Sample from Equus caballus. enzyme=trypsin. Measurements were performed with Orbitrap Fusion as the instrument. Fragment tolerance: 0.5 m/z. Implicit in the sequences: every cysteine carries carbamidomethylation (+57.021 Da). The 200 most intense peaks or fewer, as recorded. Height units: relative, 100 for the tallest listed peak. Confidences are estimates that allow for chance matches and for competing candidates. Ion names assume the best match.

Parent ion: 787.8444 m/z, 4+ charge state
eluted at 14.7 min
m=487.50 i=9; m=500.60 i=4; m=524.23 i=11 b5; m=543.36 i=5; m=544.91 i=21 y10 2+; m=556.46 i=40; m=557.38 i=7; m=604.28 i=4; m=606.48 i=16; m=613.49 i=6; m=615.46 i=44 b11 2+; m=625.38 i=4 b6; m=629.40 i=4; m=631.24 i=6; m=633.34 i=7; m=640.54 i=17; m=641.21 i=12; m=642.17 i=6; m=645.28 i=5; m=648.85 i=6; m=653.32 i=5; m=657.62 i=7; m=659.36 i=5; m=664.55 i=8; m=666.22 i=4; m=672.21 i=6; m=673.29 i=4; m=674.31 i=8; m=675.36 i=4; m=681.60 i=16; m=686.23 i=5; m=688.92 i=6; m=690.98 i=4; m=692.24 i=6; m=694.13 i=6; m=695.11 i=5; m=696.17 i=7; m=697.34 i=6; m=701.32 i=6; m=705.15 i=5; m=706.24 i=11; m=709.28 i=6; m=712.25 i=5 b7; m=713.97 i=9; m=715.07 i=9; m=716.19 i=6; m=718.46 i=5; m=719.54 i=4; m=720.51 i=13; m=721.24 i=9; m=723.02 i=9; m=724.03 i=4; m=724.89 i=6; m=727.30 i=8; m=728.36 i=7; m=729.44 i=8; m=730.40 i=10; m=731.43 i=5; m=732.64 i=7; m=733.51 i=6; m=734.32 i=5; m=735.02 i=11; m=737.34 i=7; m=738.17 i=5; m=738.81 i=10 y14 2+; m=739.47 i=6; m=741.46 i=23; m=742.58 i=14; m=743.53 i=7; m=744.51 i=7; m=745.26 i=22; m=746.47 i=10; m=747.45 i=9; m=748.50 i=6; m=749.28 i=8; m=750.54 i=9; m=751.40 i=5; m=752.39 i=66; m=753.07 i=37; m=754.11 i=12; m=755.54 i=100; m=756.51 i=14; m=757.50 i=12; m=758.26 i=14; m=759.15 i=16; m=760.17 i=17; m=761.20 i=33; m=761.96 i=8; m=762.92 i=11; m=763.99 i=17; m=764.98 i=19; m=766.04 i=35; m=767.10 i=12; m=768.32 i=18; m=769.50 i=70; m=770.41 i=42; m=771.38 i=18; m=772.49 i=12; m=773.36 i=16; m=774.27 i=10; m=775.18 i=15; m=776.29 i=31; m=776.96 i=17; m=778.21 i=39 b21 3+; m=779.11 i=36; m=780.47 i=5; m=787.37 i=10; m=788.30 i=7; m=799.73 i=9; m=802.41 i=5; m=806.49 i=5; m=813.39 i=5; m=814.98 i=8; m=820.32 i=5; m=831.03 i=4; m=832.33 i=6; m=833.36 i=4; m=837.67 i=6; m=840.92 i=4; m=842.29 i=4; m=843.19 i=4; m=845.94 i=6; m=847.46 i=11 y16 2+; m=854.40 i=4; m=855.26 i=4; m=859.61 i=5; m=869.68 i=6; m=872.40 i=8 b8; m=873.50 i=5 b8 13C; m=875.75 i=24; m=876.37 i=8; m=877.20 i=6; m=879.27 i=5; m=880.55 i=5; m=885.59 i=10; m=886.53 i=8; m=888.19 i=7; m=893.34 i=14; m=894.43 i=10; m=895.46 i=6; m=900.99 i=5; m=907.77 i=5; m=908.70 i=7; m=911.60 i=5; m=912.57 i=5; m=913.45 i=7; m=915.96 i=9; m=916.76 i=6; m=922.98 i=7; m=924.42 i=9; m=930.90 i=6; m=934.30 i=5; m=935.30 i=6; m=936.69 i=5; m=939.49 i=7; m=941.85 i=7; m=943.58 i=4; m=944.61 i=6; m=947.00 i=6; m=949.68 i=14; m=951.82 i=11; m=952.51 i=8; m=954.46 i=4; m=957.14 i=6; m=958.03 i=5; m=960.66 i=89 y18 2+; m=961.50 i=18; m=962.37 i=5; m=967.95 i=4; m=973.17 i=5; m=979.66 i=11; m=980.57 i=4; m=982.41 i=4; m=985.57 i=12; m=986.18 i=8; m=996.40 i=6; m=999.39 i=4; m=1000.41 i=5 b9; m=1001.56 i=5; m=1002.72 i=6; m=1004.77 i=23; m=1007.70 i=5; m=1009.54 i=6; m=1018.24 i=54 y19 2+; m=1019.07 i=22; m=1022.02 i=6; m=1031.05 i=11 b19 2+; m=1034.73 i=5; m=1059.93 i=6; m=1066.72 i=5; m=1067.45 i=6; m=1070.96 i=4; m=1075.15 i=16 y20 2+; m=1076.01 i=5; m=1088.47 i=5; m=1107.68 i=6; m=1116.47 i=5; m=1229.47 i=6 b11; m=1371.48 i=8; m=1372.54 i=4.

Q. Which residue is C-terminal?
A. Lysine [K].

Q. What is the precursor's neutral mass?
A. 3147.348 Da. Working: subtract the proton mass 1.00728 from the m/z, then multiply by 4.

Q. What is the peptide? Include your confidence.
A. HGTIDTSCKNDPEGCDASDDREAVNLSGK
Assignment confidence: 99%

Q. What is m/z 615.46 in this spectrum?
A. m/z 615.46 is identified as b11 2+, representing the first 11 residues (HGTIDTSCKND), charge 2+.

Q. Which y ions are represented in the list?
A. y10, y14, y16, y18, y19 and y20.

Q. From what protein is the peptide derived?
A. Nuclear factor NF-kappa-B p105 subunit (NFKB1, F6TME6), residues 431 to 459.

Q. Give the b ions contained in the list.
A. b5, b6, b7, b8, b9, b11, b19 and b21.